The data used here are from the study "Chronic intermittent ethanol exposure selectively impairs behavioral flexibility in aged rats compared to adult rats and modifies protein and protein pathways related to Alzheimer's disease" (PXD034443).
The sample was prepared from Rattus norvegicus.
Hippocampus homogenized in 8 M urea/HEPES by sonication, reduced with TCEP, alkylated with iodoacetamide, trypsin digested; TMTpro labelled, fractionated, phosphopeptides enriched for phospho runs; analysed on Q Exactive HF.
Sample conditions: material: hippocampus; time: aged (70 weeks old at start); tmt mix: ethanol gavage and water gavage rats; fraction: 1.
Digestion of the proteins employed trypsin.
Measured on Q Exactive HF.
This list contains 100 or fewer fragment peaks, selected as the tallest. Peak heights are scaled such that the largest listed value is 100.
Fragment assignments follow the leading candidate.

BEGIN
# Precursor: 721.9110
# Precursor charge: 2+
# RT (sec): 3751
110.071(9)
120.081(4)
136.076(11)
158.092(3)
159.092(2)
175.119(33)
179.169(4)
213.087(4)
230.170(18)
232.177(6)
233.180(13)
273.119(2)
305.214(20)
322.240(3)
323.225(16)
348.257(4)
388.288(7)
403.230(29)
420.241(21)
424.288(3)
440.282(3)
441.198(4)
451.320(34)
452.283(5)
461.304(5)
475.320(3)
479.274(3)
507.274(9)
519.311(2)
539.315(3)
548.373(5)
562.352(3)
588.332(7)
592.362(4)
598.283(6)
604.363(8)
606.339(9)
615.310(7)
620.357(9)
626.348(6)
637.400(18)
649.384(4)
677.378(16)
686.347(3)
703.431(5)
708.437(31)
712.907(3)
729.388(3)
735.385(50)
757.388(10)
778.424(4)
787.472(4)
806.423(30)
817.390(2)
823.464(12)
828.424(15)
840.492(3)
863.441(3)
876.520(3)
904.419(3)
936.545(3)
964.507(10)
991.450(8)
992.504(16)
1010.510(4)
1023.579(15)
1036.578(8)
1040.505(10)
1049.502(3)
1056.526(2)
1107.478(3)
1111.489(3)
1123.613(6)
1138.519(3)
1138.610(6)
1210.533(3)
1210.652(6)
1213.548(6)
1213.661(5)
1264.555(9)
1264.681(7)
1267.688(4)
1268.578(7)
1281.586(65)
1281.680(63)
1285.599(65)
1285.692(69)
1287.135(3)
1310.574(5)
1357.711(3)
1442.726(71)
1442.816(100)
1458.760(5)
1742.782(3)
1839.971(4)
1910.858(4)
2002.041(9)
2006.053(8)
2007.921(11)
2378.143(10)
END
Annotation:
1442.816 → p
735.385 → b4
451.320 → y1
708.437 → y3
806.423 → b5
403.230 → y4-H2O^2
420.241 → b1
305.214 → cleaved tag
637.400 → y2
992.504 → b6
1023.579 → y6
823.464 → y4
964.507 → a6
507.274 → b2
620.357 → b3
592.362 → a3
778.424 → a5
712.907 → p-H2O^2
479.274 → a2
936.545 → y5
159.092 → imm(W)
Rank 1: [TMTpro]-DSLDAWK[TMTpro], 0.99
Elemental formula: C53[13C]14H105N11[15N]4O19
Precursor error: +0.8 ppm
Bond coverage: 6 of 6
Protein match: DnaJ heat shock protein family (Hsp40) member C13 (Dnajc13, A0A8I6AFJ7)
Location: 1289-1295
Species: Rattus norvegicus
Order not fixed by the main ion series: none